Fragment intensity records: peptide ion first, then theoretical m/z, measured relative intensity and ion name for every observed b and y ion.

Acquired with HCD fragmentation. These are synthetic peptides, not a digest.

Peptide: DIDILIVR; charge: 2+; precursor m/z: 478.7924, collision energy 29
	175.119   50 y1
	229.118   210 b2
	274.187   50 y2
	344.145   250 b3
	387.271   150 y3
	457.229   50 b4
	500.355   390 y4
	570.313   10 b5
	613.440   230 y5
	728.466   999 y6

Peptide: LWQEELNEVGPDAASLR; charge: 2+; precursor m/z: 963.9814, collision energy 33
	175.119   140 y1
	288.203   40 y2
	300.171   250 b2
	375.235   120 y3
	428.229   120 b3
	446.272   100 y4
	517.309   380 y5
	557.272   70 b4
	632.336   30 y6
	686.314   80 b5
	729.389   240 y7
	786.410   999 y8
	799.398   40 b6
	885.479   430 y9
	913.441   20 b7
	1014.521   170 y10
	1042.484   40 b8
	1128.564   360 y11
	1141.552   10 b9
	1241.648   210 y12
	1370.691   140 y13
	1499.734   140 y14
	1627.792   50 y15

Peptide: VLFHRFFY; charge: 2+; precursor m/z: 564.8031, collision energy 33
	182.081   260 y1
	213.160   250 b2
	327.198   30 b5(2+)
	329.150   80 y2
	385.193   330 y5(2+)
	400.732   50 b6(2+)
	458.727   360 y6(2+)
	474.266   80 b7(2+)
	515.269   190 y7(2+)
	632.319   210 y4
	653.388   40 b5
	769.378   539 y5
	800.457   40 b6
	916.446   999 y6
	947.525   40 b7
	1029.531   170 y7

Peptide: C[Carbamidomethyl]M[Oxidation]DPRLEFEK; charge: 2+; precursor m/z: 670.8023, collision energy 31
	147.113   350 y1
	276.155   120 y2
	308.073   130 b2
	423.100   420 b3
	423.224   150 y3
	459.694   40 b7(2+)
	459.756   619 y7(2+)
	533.228   70 b8(2+)
	552.266   20 y4
	590.787   20 y9(2+)
	597.750   50 b9(2+)
	676.254   20 b5
	821.452   20 y6
	918.504   999 y7
	1033.531   60 y8
	1065.449   160 b8
	1180.567   10 y9
	1194.492   210 b9

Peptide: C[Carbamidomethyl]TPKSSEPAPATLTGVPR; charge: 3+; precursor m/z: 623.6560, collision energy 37
	175.119   100 y1
	262.086   300 b2
	272.172   230 y2
	371.240   50 y3
	395.674   30 b7(2+)
	428.262   539 y4
	444.200   110 b8(2+)
	456.269   150 y9(2+)
	479.719   30 b9(2+)
	528.245   50 b10(2+)
	529.309   849 y5
	574.265   40 b5
	642.393   460 y6
	661.297   50 b6
	743.441   809 y7
	790.340   290 b7
	814.478   529 y8
	911.531   999 y9
	958.430   280 b9
	982.568   70 y10
	1079.621   60 y11

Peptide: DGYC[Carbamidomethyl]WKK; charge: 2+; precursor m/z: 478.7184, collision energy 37
	147.113   472 y1
	173.056   194 b2
	275.208   583 y2
	311.163   139 y4(2+)
	336.119   166 b3
	392.694   250 y5(2+)
	421.205   305 y6(2+)
	461.287   416 y3
	496.150   55 b4
	621.318   999 y4
	784.381   139 y5
	841.403   111 y6

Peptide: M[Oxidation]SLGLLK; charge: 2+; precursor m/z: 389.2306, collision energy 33
	147.113   529 y1
	235.075   130 b2
	260.197   519 y2
	272.197   20 y5(2+)
	348.159   50 b3
	373.281   110 y3
	405.180   50 b4
	430.302   999 y4
	518.264   10 b5
	543.386   280 y5
	630.419   210 y6

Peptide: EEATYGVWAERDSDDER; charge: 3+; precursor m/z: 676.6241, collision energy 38
	175.119   470 y1
	259.092   170 b2
	304.162   999 y2
	330.130   20 b3
	419.188   230 y3
	446.691   60 y7(2+)
	546.731   30 y9(2+)
	621.247   160 y5
	639.771   200 y10(2+)
	689.305   80 y11(2+)
	717.816   549 y12(2+)
	736.274   90 y6
	799.348   290 y13(2+)
	849.871   150 y14(2+)
	885.390   170 y15(2+)

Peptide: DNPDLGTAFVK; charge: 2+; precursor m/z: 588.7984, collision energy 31
	147.113   150 y1
	230.077   300 b2
	246.181   80 y2
	393.250   80 y3
	442.157   40 b4
	464.287   70 y4
	474.263   999 y9(2+)
	531.285   10 y10(2+)
	565.334   70 y5
	622.356   559 y6
	735.440   400 y7
	850.467   340 y8
	947.520   519 y9

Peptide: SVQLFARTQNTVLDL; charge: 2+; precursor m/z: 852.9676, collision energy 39
	132.102   140 y1
	187.108   529 b2
	247.129   310 y2
	315.166   999 b3
	360.213   40 y3
	428.250   200 b4
	530.293   20 y9(2+)
	573.307   30 b10(2+)
	575.319   50 b5
	646.356   20 b6
	673.365   30 b12(2+)
	802.457   120 b7
	903.505   50 b8
	1031.563   150 b9
	1059.579   40 y9
	1130.616   90 y10
	1145.606   90 b10
	1246.654   140 b11
	1277.685   110 y11
	1345.722   70 b12
	1390.769   50 y12
	1573.833   20 b14

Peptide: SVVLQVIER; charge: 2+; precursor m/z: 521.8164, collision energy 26
	175.119   90 y1
	187.108   999 b2
	286.176   759 b3
	304.162   130 y2
	322.690   90 y5(2+)
	379.232   120 y6(2+)
	399.260   140 b4
	417.246   270 y3
	428.766   320 y7(2+)
	478.300   20 y8(2+)
	516.314   440 y4
	527.319   40 b5
	626.387   50 b6
	644.373   819 y5
	739.471   10 b7
	757.457   779 y6
	856.525   779 y7